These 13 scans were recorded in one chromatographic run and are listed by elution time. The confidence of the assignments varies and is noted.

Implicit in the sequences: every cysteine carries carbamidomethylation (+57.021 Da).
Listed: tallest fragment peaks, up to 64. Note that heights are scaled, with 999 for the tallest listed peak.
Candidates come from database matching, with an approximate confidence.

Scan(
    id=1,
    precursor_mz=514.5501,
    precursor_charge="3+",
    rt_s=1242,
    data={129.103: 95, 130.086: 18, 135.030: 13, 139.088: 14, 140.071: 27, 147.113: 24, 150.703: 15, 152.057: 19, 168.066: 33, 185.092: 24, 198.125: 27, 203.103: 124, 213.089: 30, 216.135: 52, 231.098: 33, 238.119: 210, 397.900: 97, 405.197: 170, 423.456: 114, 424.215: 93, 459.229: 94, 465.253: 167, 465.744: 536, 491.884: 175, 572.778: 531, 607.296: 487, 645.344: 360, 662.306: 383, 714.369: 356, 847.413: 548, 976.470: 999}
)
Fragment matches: 147.113 = y1 | 405.197 = y3 | 203.103 = y3²⁺ | 662.306 = y5 | 847.413 = y7 | 424.215 = y7²⁺ | 976.470 = y8 | 572.778 = y10²⁺ | 231.098 = b2 | 129.103 = y1-H2O | 130.086 = y1-NH3 | 607.296 = y11-H3PO4²⁺ | 213.089 = b2-H2O
Leading candidate: TES[Phospho]PAEGKEQEEK
Confidence in the match: 99%
Elemental formula: C59H97N16O30P; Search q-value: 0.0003

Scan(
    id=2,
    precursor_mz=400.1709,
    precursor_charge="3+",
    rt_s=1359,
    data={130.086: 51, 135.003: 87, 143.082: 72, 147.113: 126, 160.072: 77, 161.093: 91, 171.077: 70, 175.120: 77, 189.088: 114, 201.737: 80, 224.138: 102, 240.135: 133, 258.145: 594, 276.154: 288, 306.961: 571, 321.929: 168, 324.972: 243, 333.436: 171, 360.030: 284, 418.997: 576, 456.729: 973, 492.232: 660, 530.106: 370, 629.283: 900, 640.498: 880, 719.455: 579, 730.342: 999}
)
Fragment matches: 147.113 = y1 | 276.154 = y2 | 492.232 = y4 | 629.283 = y5 | 730.342 = y6 | 189.088 = b2 | 130.086 = y1-NH3 | 258.145 = y2-H2O | 456.729 = y8-H3PO4²⁺ | 171.077 = b2-H2O | 161.093 = a2
Leading candidate: TSS[Phospho]LTHSEEK
Confidence in the match: 90%
Lower-ranked matches: TS[Phospho]SLTHSEEK (5%)
Localization is not certain.
Elemental formula: C45H76N13O23P; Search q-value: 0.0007

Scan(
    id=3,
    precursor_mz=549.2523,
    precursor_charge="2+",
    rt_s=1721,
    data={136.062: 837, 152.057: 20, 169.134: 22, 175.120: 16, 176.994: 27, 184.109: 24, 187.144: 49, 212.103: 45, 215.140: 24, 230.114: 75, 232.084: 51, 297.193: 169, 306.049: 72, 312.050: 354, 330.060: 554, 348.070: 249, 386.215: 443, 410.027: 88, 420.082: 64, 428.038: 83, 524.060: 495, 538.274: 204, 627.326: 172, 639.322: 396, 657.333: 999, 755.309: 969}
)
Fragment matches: 175.120 = y1 | 386.215 = y3 | 755.309 = y6 | 230.114 = b3 | 657.333 = y6-H3PO4 | 212.103 = b3-H2O
Leading candidate: AGTIT[Phospho]STPNR
Confidence in the match: 55%
Lower-ranked matches: AGTITS[Phospho]TPNR (20%); AGTITST[Phospho]PNR (15%)
Localization is not certain.

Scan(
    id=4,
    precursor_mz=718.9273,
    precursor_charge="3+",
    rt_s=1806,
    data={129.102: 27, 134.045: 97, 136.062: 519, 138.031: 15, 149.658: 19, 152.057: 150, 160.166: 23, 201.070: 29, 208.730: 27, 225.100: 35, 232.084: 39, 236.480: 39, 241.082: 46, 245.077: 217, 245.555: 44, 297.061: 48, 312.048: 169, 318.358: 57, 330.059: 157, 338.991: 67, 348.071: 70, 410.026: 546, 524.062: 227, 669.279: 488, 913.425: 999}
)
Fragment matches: 134.045 = y1 | 913.425 = b8 | 245.077 = y2-H2O
Leading candidate: KPAQETEETS[Phospho]SQES[Phospho]AEED
Confidence in the match: 15%
Lower-ranked matches: KPAQETEETSS[Phospho]QES[Phospho]AEED (15%); KPAQETEETS[Phospho]S[Phospho]QESAEED (10%); KPAQETEET[Phospho]SSQES[Phospho]AEED (5%)
Localization is not certain.

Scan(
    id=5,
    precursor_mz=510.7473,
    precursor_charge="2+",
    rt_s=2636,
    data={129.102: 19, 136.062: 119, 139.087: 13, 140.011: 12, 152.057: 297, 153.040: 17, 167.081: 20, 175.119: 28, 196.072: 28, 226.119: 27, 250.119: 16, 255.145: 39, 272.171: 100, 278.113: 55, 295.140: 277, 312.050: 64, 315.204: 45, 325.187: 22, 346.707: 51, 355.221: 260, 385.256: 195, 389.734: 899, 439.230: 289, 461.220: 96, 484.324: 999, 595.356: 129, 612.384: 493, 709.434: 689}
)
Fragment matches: 175.119 = y1 | 272.171 = y2 | 385.256 = y3 | 484.324 = y4 | 612.384 = y5 | 709.434 = y6 | 355.221 = y6²⁺ | 255.145 = y2-NH3 | 595.356 = y5-NH3 | 346.707 = y6-NH3²⁺ | 389.734 = y7-H3PO4²⁺ | 226.119 = PQ internal | 325.187 = PQV internal
Leading candidate: GSS[Phospho]PQVLPR
Confidence in the match: 95%
Elemental formula: C40H70N13O16P

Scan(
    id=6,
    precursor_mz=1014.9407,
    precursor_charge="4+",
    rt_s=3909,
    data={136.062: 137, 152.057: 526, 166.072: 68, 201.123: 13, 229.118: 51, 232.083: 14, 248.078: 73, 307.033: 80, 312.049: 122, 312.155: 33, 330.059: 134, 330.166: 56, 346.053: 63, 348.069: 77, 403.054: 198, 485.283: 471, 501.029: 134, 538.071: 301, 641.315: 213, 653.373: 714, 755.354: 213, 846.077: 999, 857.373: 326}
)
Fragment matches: 485.283 = y4 | 653.373 = y6 | 229.118 = b2 | 330.166 = b3 | 641.315 = b6 | 755.354 = b7 | 312.155 = b3-H2O | 201.123 = a2
Leading candidate: VETPDVNLDQEEEIQMETDEGQGGVNGHADS[Phospho]PAPVNR
Confidence in the match: 55%

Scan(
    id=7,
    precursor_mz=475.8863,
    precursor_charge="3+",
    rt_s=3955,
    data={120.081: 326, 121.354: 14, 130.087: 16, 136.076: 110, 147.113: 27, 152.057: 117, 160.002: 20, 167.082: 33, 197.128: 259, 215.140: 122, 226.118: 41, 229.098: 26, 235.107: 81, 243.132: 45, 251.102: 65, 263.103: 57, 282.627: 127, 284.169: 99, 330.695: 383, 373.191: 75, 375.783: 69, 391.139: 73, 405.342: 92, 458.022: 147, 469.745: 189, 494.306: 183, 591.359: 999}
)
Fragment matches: 147.113 = y1 | 284.169 = y2 | 494.306 = y4 | 591.359 = y5 | 243.132 = b2 | 130.087 = y1-NH3 | 330.695 = y6-H3PO4²⁺ | 469.745 = y8-H3PO4²⁺ | 215.140 = a2 | 235.107 = FD-CO internal | 263.103 = FD internal | 120.081 = immonium F | 136.076 = immonium Y
Leading candidate: ELFDYS[Phospho]PPLHK
Confidence in the match: 95%
Elemental formula: C64H93N14O21P

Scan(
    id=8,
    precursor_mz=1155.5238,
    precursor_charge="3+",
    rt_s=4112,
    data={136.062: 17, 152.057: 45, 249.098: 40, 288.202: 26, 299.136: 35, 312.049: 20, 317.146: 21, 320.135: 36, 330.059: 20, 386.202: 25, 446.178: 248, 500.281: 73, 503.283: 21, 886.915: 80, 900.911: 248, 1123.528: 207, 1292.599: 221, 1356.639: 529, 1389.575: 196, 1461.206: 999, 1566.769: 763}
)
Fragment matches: 503.283 = y4 | 1356.639 = y12 | 1566.769 = y14 | 1461.206 = y27²⁺ | 249.098 = b2 | 320.135 = b3 | 386.202 = y3-H2O | 152.057 = b3-NH3²⁺ | 446.178 = b5-H3PO4 | 900.911 = b18-H3PO4²⁺ | 299.136 = TTN-H2O internal | 317.146 = TTN internal
Leading candidate: [Gln->pyro-Glu]-QHAGS[Phospho]PPTDMRPAPTSGFPISDYTTTNAVEQK
Confidence in the match: 60%

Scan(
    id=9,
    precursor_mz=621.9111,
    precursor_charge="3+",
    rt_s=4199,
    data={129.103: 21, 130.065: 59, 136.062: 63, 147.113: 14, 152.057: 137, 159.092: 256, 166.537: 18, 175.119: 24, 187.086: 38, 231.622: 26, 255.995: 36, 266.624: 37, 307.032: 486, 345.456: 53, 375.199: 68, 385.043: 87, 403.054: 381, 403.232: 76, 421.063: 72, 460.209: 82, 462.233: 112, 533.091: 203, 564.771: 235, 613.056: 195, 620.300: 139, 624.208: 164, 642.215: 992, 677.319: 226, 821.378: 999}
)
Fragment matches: 147.113 = y1 | 375.199 = y3 | 462.233 = y4 | 231.622 = y4²⁺ | 620.300 = y6 | 677.319 = y7 | 821.378 = y9 | 129.103 = y1-H2O | 159.092 = immonium W
Leading candidate: SSDS[Phospho]WDVWGSGSASNNK
Confidence in the match: 30%
Lower-ranked matches: SS[Phospho]DSWDVWGSGSASNNK (30%); S[Phospho]SDSWDVWGSGSASNNK (25%)
Localization is not certain.

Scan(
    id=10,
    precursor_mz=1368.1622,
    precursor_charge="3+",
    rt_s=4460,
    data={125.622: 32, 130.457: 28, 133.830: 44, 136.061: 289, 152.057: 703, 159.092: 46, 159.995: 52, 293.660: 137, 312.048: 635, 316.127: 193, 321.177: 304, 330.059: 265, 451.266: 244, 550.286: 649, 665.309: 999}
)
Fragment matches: 321.177 = y3 | 550.286 = y5 | 665.309 = y6 | 316.127 = b2 | 159.092 = immonium W
Leading candidate: WELFDQHEES[Phospho]EEEENQNQEEES[Phospho]EDEEDTQSSK
Confidence in the match: 55%

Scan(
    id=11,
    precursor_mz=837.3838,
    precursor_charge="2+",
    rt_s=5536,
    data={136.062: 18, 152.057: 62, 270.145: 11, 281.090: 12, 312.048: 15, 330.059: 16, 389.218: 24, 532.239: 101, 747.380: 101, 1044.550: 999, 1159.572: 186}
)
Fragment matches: 747.380 = y6 | 1044.550 = y9 | 1159.572 = y10 | 281.090 = b2 | 270.145 = b3-H3PO4 | 532.239 = b5-H3PO4
Leading candidate: S[Phospho]LSFDPSLGLCELR
Confidence in the match: 80%
Lower-ranked matches: SLS[Phospho]FDPSLGLCELR (5%)
Localization is not certain.

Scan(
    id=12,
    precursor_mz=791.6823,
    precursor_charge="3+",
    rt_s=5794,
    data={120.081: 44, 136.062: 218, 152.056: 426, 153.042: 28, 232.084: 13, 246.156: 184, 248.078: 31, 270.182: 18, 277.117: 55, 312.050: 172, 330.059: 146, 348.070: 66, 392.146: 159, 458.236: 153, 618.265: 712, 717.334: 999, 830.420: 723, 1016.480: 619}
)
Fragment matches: 246.156 = y2 | 458.236 = y4 | 618.265 = y5 | 717.334 = y6 | 830.420 = y7 | 1016.480 = y9 | 277.117 = FE internal | 392.146 = FED internal | 120.081 = immonium F
Leading candidate: LQLSDEES[Phospho]VFEDALVCPDAR
Confidence in the match: 50%
Lower-ranked matches: LQLS[Phospho]DEESVFEDALVCPDAR (40%)
Localization is not certain.

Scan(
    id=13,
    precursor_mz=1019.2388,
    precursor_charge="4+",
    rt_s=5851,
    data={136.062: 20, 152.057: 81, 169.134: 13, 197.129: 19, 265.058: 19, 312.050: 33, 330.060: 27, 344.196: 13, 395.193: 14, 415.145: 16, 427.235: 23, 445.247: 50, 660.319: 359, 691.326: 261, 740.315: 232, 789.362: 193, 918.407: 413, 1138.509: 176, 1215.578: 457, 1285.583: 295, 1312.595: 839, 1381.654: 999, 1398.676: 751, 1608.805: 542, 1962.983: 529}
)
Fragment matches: 660.319 = y6 | 789.362 = y7 | 918.407 = y8 | 1215.578 = y11 | 740.315 = y13²⁺ | 1381.654 = y13-H3PO4 | 691.326 = y13-H3PO4²⁺ | 169.134 = PV-CO internal | 197.129 = PV internal | 265.058 = PS[Phospho] internal | 344.196 = PVF internal | 415.145 = PSDD internal | 445.247 = TPVF internal
Leading candidate: STPVFTPGSLPIPSQPEFSHDIFIPS[Phospho]PSLEEPSDDVK
Confidence in the match: 60%

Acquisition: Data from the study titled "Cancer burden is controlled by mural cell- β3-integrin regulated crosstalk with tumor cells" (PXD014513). Sampled organism(s): Mus musculus. Lysis in 8 M urea, dilution to 2 M with HEPES, trypsin digestion, Oasis-HLB desalting, TiO2 phosphopeptide enrichment; LC-MS/MS on Q Exactive Plus. Experimental condition: extract: TiO2 phosphopeptide enrichment. Proteolysis was carried out with trypsin. Acquired on Q Exactive Plus.